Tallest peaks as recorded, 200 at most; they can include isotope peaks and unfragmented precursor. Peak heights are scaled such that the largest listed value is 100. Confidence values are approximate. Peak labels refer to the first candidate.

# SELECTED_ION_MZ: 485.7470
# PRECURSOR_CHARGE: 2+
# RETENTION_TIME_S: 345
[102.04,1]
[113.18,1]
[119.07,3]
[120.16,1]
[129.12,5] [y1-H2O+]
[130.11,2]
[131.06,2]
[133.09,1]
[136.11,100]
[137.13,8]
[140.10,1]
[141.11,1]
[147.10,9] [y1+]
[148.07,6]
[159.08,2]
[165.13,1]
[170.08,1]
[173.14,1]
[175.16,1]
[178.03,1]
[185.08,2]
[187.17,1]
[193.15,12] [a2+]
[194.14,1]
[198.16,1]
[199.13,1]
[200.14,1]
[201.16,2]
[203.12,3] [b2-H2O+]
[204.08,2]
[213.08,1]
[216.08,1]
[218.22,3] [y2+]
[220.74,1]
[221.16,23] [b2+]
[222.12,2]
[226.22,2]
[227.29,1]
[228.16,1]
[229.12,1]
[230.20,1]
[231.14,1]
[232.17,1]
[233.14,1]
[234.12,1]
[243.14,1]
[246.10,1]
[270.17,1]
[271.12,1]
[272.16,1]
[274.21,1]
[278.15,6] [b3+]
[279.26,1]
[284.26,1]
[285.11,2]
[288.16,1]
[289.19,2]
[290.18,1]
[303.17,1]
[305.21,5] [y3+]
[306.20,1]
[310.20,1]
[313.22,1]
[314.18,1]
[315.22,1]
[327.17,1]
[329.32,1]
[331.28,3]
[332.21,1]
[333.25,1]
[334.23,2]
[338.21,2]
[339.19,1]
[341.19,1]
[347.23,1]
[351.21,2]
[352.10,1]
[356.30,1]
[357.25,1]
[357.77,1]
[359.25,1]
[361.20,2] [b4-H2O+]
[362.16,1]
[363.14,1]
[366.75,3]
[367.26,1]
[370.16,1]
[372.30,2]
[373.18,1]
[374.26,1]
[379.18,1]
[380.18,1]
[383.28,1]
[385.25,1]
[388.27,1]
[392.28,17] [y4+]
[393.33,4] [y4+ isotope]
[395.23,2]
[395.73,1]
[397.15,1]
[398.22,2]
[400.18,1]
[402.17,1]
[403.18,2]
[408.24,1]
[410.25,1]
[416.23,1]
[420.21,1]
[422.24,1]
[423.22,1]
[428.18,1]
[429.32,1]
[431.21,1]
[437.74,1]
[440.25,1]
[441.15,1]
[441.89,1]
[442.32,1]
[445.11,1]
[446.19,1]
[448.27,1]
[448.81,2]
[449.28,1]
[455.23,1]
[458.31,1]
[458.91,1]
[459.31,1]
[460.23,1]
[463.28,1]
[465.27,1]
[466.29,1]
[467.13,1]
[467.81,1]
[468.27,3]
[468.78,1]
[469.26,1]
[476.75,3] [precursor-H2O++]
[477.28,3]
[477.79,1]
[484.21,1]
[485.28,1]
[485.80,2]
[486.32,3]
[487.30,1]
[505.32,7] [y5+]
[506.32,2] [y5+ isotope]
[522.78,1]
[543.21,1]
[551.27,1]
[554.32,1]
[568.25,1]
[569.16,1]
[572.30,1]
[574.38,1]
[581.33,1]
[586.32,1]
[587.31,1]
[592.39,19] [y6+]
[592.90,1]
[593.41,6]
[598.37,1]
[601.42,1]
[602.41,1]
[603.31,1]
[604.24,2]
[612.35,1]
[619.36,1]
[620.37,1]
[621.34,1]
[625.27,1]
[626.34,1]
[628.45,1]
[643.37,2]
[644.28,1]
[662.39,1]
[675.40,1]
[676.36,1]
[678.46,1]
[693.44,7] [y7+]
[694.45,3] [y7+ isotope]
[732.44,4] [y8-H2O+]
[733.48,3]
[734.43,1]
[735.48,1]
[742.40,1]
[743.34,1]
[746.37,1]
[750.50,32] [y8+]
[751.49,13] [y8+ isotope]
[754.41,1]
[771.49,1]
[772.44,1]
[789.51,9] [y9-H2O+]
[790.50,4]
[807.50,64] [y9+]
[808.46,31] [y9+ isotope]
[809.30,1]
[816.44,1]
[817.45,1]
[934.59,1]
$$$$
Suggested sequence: YGGTSISSAK [99%]
Modifications: none
Elemental formula: C41H67N11O16
Mass error: +2.8 ppm
Intensity explained: 48%
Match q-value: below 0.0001
Source protein: Aspartokinase (Nmar_1754, A9A2X3)
Residues: 7-16
Precursor neutral mass: 969.479 Da

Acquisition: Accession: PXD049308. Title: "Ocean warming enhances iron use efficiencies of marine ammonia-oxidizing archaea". Source species: Nitrosopumilus maritimus SCM1. Recorded for this sample: strain: SCM1; material: whole cells; medium: trace metal clean medium with 1 mM ammonia. The proteins were cleaved with trypsin. The instrument was Orbitrap Fusion. The fragment scans are low resolution (about ±0.5 m/z).